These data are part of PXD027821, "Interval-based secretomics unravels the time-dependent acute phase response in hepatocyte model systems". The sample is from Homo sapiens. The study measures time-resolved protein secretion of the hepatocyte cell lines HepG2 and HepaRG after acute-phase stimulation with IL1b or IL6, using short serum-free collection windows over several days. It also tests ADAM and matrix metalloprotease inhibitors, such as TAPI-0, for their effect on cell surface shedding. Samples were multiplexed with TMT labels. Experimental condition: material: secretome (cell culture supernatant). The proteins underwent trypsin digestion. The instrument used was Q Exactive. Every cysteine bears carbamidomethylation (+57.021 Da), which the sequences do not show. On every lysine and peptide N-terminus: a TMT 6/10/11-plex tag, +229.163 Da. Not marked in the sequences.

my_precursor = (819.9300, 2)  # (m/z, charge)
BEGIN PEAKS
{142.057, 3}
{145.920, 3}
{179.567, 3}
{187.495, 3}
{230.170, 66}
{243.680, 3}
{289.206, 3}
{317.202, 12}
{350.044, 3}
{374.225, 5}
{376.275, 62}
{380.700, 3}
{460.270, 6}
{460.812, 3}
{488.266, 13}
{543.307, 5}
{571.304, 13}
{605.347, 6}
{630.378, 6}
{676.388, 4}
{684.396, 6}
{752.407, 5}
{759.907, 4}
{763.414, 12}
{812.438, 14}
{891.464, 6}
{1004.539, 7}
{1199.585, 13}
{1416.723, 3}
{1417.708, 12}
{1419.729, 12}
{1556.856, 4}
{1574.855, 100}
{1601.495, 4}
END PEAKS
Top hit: SGNM(ox)IQSANDK
Match confidence: confident
Modified residues: oxidation on M4
Calculated mass: 1637.8449 Da
Precursor mass error: +0.4 ppm
Matched intensity: 52%
Bonds covered: 8 of 10
Source protein: CLIP-associating protein 1 (CLASP1, Q7Z460)
Stretches of unproven order: M4-I5, N9-D10
Peak annotations: y1 at 376.275, y3 at 605.347, y4 at 676.388, y5 at 763.414, y6 at 891.464, b1 at 317.202, b2 at 374.225, b3 at 488.266, b4-CH4SO at 571.304, b10-CH4SO at 1199.585, a1 at 289.206, a3 at 460.270, whole tag at 230.170